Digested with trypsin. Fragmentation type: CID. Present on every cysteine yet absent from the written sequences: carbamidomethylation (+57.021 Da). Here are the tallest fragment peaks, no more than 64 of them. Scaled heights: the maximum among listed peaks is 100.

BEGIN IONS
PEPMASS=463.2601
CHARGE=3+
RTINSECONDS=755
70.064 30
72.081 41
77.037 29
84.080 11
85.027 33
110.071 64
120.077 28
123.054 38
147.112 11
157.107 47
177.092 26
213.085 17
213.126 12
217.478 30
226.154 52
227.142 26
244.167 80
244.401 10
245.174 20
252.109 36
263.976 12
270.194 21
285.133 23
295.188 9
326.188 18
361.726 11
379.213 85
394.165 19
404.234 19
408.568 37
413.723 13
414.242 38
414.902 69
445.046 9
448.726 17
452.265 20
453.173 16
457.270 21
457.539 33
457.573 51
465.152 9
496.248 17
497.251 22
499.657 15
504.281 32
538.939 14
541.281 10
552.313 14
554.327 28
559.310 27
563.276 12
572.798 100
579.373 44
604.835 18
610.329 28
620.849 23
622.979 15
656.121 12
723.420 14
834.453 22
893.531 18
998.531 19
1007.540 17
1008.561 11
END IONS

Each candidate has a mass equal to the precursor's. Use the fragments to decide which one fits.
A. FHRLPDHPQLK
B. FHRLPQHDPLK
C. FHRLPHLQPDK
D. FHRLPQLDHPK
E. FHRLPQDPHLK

Answer: D

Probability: 99%
Explained peaks:
y1	147.112
y2	244.167
y4	496.248
y7	834.453
y9^2+	552.313
y10^2+	620.849
b2	285.133
b4	554.327
b5^2+	326.188
b8	1007.540
b8^2+	504.281
b9^2+	572.798
y2-18	226.154
y2-17	227.142
Imm-P	70.064
Imm-K-17	84.080
Imm-H	110.071